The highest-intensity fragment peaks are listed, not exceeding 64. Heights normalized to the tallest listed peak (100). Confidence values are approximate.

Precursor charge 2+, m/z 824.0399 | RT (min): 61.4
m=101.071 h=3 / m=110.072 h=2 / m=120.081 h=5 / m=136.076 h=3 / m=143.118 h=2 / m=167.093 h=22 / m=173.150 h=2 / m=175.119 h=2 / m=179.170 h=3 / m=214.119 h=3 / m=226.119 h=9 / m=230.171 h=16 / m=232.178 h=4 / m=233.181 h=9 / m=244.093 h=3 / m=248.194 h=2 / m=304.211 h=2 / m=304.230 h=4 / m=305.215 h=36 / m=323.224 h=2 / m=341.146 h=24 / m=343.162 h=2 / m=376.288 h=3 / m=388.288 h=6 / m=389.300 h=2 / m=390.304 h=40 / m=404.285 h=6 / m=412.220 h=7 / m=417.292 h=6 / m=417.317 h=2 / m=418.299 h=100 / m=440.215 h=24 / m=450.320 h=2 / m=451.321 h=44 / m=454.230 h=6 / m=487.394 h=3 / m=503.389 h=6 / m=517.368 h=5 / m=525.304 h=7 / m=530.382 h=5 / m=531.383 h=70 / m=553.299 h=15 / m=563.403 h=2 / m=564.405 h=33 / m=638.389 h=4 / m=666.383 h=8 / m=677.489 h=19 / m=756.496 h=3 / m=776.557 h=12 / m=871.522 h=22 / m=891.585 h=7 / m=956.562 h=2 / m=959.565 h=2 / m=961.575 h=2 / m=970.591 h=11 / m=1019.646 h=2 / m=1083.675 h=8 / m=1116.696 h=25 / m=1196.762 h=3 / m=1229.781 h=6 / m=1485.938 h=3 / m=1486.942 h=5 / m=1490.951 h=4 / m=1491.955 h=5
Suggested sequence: (+304.21)-ILPQDVILK(+304.21)
Conf.: 99%
Calculated mass: 1646.0628 Da
Explained intensity: 77%
Protein: Probable ATP-dependent RNA helicase DDX27 (DDX27, Q96GQ7)
Observed mass: 1646.065 Da
Stretches of unproven order: none
Assignments: 101.07 = imm Q | 226.12 = internal PQ | 244.09 = internal QD | 305.22 = tag ion | 341.15 = internal PQD | 343.16 = internal QDV | 390.30 = a1 | 418.30 = b1 | 440.22 = internal PQDV | 451.32 = y1 | 454.23 = internal LPQD | 503.39 = a2 | 531.38 = b2 | 553.30 = internal PQDVI | 564.41 = y2 | 666.38 = internal PQDVIL | 677.49 = y3 | 756.50 = b4 | 776.56 = y4 | 871.52 = b5 | 891.59 = y5 | 970.59 = b6 | 1019.65 = y6 | 1083.68 = b7 | 1116.70 = y7 | 1196.76 = b8 | 1229.78 = y8

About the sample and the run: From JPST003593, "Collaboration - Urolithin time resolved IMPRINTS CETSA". The sample comes from Homo sapiens. Time-resolved IMPRINTS-CETSA was used to profile changes in protein thermal stability and abundance in HEK293 cells treated with urolithin. Cells from three biological replicates treated with DMSO or urolithin for 30 min, 2 h, 6 h and 12 h were heated and multiplexed with TMT16 labels, and each multiplex was fractionated before LC-MS. Sample details: strain: HEK293; material: cells; fraction: 18. Proteins were cut into peptides with trypsin. Which instrument and fragmentation? Q Exactive and HCD.